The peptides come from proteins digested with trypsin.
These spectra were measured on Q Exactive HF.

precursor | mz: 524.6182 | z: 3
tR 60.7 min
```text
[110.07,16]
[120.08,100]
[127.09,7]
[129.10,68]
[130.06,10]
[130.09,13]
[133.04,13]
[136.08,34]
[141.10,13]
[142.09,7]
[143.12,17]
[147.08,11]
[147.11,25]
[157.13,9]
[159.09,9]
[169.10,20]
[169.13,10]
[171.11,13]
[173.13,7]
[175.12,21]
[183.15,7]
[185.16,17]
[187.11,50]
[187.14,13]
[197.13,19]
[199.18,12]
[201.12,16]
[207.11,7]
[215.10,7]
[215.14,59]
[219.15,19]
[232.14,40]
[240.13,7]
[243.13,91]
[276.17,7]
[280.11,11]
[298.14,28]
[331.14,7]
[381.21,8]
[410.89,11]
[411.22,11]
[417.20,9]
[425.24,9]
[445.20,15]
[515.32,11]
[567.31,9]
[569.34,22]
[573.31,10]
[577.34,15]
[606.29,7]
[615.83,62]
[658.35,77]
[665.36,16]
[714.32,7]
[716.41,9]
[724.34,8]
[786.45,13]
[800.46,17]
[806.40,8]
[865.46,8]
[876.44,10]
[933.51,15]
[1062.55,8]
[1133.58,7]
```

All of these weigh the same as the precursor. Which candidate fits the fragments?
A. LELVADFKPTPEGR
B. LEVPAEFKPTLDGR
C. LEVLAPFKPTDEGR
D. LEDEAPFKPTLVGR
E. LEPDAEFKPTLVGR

B fits best.

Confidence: very strong
Fragment assignments: 120.08 -> imm(F), 141.10 -> int PA-CO, 169.10 -> int PA, 169.13 -> int VP-CO, 175.12 -> y1, 197.13 -> int VP, 215.14 -> a2, 232.14 -> y2, 243.13 -> b2, 276.17 -> int FK, 298.14 -> int PAE, 410.89 -> y11^3, 445.20 -> int PAEF, 567.31 -> y10^2, 573.31 -> int PAEFK, 615.83 -> y11^2, 658.35 -> y6, 665.36 -> y12^2, 786.45 -> y7, 933.51 -> y8, 1062.55 -> y9, 1133.58 -> y10